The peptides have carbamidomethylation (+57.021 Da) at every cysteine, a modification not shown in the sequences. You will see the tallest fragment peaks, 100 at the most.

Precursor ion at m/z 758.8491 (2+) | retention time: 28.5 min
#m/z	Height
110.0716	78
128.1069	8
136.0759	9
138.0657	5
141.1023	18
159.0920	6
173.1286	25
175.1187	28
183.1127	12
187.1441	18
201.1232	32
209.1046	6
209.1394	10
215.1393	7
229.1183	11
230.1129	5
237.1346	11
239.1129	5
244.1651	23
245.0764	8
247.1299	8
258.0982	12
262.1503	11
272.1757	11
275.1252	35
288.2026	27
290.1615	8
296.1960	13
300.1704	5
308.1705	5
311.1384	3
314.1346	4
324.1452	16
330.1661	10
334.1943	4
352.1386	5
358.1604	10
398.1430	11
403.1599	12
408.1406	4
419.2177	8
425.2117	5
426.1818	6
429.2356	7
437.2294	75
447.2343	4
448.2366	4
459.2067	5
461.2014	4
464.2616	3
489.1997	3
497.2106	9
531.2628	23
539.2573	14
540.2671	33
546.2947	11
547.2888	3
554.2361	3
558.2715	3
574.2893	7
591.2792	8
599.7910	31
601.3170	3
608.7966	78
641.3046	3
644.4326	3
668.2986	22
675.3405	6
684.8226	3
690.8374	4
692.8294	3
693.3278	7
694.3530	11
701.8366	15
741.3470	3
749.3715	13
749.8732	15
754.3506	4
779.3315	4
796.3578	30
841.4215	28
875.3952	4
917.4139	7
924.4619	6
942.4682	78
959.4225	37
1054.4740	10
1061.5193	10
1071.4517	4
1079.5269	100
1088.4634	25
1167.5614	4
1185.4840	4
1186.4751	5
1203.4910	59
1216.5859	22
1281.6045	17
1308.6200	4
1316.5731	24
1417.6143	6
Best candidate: VTIDEYQENYSR, confident
PTMs: none
Precursor error: -0.3 ppm
Share of listed intensity explained: 29%
Species: Psylliodes chrysocephalus
Order not fixed by the main ion series: none
Labelled peaks: imm. Y (136.0759) | a2 (173.1286) | y1 (175.1187) | b2-H2O (183.1127) | b2 (201.1232) | y2 (262.1503) | b3-H2O (296.1960) | int(TID) (330.1661) | int(IDE) (358.1604) | int(DEY) (408.1406) | y3 (425.2117) | b4 (429.2356) | int(TIDE) (459.2067) | y4 (539.2573) | b5-H2O (540.2671) | b5 (558.2715) | y5 (668.2986) | y6-NH3 (779.3315) | y6 (796.3578) | y7 (959.4225) | y8 (1088.4634) | y9-H2O (1185.4840) | y9 (1203.4910) | y10 (1316.5731) | y11 (1417.6143)

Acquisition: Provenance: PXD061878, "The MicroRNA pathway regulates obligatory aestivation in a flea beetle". This one is from Psylliodes chrysocephalus. Experimental condition: material: whole body, adult females (pool of 4). The peptides come from proteins digested with trypsin. Recorded with HCD fragmentation (instrument: Q Exactive).